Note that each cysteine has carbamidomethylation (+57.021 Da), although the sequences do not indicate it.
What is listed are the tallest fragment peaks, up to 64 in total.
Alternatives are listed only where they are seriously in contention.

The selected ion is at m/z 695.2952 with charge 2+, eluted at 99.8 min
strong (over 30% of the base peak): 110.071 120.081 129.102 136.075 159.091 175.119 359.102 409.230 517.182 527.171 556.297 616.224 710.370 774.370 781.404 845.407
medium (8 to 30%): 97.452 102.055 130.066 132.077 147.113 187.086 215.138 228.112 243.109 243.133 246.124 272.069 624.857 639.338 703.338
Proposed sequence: CQ[Ammonia-loss]SWAAM[Oxidation]FPHR, 75%
Neutral mass: 1388.576 Da
Ions assigned: 110.071 is Imm-H, 120.081 is Imm-F, 159.091 is Imm-W, 175.119 is y1, 272.069 is b2, 359.102 is b3, 409.230 is y3, 527.171 is b4-H2O, 556.297 is y4, 616.224 is b5, 639.338 is y5-CH4SO, 703.338 is y5, 710.370 is y6-CH4SO, 774.370 is y6, 781.404 is y7-CH4SO, 845.407 is y7

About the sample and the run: The proteins were cleaved with trypsin. These spectra were measured on Q Exactive Plus.